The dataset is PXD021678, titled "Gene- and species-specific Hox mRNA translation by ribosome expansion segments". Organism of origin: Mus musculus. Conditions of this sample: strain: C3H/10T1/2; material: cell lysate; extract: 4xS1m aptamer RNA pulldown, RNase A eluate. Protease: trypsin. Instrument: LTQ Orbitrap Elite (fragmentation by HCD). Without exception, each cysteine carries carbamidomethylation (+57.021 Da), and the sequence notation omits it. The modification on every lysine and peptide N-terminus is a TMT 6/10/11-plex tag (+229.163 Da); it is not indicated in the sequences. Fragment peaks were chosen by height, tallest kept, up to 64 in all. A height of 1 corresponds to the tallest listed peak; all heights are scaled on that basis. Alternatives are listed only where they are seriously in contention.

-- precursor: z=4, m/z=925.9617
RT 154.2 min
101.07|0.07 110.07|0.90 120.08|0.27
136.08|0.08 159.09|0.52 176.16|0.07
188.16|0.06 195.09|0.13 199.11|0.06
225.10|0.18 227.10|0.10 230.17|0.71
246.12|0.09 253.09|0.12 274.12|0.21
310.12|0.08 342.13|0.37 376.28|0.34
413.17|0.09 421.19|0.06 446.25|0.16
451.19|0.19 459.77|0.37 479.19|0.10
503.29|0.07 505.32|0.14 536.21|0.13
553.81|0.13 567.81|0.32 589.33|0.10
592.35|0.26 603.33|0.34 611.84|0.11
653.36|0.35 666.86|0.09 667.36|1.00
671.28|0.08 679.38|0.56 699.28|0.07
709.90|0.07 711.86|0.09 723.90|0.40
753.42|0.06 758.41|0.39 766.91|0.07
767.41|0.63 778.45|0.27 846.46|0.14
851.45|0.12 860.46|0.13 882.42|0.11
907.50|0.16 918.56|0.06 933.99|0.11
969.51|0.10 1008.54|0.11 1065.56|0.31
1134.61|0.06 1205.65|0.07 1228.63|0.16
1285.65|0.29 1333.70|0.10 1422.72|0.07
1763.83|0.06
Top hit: TDKDSEAQISWFAPEDHGYGTEVSSEK
P(correct): 0.99
Not ruled out: none close
Molecular formula: C154[13C]12H249N36[15N]3O56
Mass error: +0.8 ppm
Explained intensity: 88%
From protein: ATP-dependent DNA/RNA helicase DHX36 (Dhx36, Q8VHK9)
Residues: 99-125
Organism: Mus musculus
Precursor neutral mass: 3699.818 Da
Stretches of unproven order: T1-D2, K3-D4, P14-D16
Interpreted peaks: imm. Q = 101.07, imm. H = 110.07, imm. F = 120.08, imm. Y = 136.08, imm. W = 159.09, int(HG) = 195.09, int(PE-CO) = 199.11, int(DH-CO) = 225.10, int(PE) = 227.10, intact tag = 230.17, int(SW-CO) = 246.12, int(DH) = 253.09, int(SW) = 274.12, int(DHG) = 310.12, int(PED) = 342.13, y1+ = 376.28, int(APED) = 413.17, int(SWF) = 421.19, b2+ = 446.25, b4++ = 459.77, int(PEDH) = 479.19, b5++ = 503.29, y2+ = 505.32, int(PEDHG) = 536.21, b6++ = 567.81, y3+ = 592.35, b7++ = 603.33, b8++ = 667.36, y4+ = 679.38, int(PEDHGY) = 699.28, y11++ = 711.86, b9++ = 723.90, b10-H2O++ = 758.41, b10++ = 767.41, y5+ = 778.45, b11-H2O++ = 851.45, b11++ = 860.46, y14++ = 882.42, y6+ = 907.50, b12++ = 933.99, b13++ = 969.51, y7+ = 1008.54, y8+ = 1065.56, b6+ = 1134.61, b7+ = 1205.65, y9+ = 1228.63, y10+ = 1285.65, b8+ = 1333.70, y11+ = 1422.72, y14+ = 1763.83